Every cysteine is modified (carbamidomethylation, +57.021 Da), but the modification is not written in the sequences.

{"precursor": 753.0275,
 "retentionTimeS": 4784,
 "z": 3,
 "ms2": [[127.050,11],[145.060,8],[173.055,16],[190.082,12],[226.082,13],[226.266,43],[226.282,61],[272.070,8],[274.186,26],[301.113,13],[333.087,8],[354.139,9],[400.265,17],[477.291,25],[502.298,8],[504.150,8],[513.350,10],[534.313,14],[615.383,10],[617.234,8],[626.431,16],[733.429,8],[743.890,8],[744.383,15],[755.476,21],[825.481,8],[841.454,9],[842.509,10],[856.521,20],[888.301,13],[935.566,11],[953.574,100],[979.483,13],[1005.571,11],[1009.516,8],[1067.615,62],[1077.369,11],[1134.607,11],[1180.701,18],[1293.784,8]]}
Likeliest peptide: GDQCDGCGNLLNPTELIRPK
Posterior probability: 0.99
Other possibilities: -
Formula: C92H153N29O33S2; Precursor error: -0.9 ppm; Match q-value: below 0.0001; Residues the ladder does not order: G1-D2, C4-D5, G6-N9, R18-K20
Peak annotations:
145.06,a2+
173.06,b2+
301.11,b3+
333.09,CDG internal
400.27,y3+
477.29,y8++
513.35,y4+
534.31,y9++
626.43,y5+
755.48,y6+
841.45,y15++
856.52,y7+
935.57,y8-H2O+
953.57,y8+
1067.62,y9+
1077.37,b10+
1180.70,y10+
1293.78,y11+

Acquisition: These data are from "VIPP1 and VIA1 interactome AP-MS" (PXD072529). The study covers Synechocystis sp. PCC 6803 and Chlamydomonas reinhardtii. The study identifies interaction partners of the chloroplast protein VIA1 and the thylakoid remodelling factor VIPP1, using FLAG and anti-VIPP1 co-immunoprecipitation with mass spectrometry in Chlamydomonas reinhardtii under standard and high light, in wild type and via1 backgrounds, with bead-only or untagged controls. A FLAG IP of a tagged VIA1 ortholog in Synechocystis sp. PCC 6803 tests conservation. Experimental condition: extract: co-immunoprecipitation eluate, in-gel trypsin digest. Proteolysis: trypsin. The spectra were recorded with HCD fragmentation.